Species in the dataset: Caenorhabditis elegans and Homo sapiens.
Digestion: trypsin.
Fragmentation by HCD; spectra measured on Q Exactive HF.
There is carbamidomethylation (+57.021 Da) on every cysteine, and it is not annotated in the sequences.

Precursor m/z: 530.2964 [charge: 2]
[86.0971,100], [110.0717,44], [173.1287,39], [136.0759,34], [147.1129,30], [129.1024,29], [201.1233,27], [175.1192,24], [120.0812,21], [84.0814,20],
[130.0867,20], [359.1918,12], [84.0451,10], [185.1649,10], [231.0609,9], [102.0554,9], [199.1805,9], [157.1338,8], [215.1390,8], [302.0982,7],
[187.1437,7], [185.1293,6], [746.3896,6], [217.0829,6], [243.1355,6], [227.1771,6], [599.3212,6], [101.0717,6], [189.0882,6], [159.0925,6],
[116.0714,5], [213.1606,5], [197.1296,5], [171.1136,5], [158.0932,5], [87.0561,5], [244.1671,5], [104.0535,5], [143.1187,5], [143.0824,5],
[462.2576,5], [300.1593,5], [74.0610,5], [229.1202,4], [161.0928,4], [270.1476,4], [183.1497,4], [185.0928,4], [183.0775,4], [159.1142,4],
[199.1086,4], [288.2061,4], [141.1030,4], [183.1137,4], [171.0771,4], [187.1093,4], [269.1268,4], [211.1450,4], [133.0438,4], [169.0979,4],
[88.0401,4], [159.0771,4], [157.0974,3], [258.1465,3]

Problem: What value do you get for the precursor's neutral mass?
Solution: By the relation M = (m/z − 1.00728) × 2, M is 1058.578 Da.

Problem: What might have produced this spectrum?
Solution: SLIFHDSIK
Estimated confidence: near certain, 99%
Alternatives: none found

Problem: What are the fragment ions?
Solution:
147.11,y1
462.26,y4
599.32,y5
300.16,y5^2
746.39,y6
201.12,b2
129.10,y1-H2O
130.09,y1-NH3
183.11,b2-H2O
173.13,a2
199.18,LI-CO internal
227.18,LI internal
84.08,imm. K-NH3
86.10,imm. L/I
88.04,imm. D
110.07,imm. H
120.08,imm. F